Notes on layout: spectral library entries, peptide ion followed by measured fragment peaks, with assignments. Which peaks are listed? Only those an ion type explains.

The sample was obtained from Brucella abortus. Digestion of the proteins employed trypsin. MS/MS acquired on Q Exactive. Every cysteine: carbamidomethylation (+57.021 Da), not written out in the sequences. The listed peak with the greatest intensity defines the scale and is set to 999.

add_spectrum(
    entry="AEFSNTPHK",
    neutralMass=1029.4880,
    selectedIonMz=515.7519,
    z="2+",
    mz=[173.093, 830.417, 120.081, 381.225, 683.349, 201.088, 235.121, 596.318, 284.172, 812.405, 363.213, 415.713, 665.335, 666.321, 482.273, 813.395, 266.163, 147.113, 464.262, 342.177, 130.087, 471.229, 578.305, 129.103, 959.463, 579.294, 941.441, 348.156],
    intensity=[999, 899, 827, 737, 710, 691, 334, 251, 222, 150, 145, 137, 127, 109, 103, 99, 90, 83, 65, 60, 56, 53, 49, 45, 38, 29, 29, 27],
    annotation=["a2", "y7", "immonium F", "y3", "y6", "b2", "PH internal", "y5", "y2", "y7-H2O", "y3-H2O", "y7²⁺", "y6-H2O", "y6-NH3", "y4", "y7-NH3", "y2-H2O", "y1", "y4-H2O", "y6²⁺", "y1-NH3", "y8-H2O²⁺", "y5-H2O", "y1-H2O", "y8", "y5-NH3", "y8-H2O", "b3"]
)
How sure: 99%